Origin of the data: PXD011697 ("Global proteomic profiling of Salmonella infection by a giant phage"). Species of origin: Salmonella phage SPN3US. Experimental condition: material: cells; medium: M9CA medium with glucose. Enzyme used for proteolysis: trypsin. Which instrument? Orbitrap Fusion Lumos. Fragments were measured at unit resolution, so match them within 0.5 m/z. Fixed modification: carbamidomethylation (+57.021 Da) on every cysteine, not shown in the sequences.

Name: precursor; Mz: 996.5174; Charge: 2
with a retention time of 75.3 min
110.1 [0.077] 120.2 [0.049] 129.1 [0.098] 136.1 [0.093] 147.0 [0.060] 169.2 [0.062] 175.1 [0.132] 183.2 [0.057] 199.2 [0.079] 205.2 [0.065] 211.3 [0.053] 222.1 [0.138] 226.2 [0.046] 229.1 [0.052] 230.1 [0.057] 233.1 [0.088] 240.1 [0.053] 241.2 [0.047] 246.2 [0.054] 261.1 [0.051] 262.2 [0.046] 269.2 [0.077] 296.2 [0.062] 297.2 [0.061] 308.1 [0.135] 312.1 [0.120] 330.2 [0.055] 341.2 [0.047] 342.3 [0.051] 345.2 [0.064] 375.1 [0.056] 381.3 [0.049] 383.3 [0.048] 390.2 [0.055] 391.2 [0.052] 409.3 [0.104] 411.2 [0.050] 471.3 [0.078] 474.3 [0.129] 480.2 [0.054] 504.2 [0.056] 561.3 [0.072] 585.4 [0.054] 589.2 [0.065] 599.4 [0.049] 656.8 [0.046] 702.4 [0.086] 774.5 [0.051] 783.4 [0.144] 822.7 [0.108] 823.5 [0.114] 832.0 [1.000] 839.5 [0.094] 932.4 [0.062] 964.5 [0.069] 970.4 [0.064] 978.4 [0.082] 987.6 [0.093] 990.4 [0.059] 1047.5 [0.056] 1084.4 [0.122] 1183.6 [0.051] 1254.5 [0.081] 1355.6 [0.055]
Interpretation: ESLPPLTAVNMHLDEVAR
Posterior probability: 99%
Other contenders: -
PTMs: none
Chemical formula: C86H142N24O28S
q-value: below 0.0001
Neutral mass: 1991.020 Da
Order not shown by the fragments: E1-L3, P5-L6
Peak assignments: 175.1: y1, 246.2: y2, 345.2: y3, 474.3: y4, 589.2: y5, 702.4: y6, 839.5: y7, 970.4: y8, 1084.4: y9, 1183.6: y10, 1254.5: y11, 1355.6: y12, 783.4: y14++, 832.0: y15++, 330.2: b3, 229.1: y2-NH3, 199.2: b2-H2O, 312.1: b3-H2O, 409.3: b4-H2O, 987.6: prec-H2O++, 110.1: Imm-H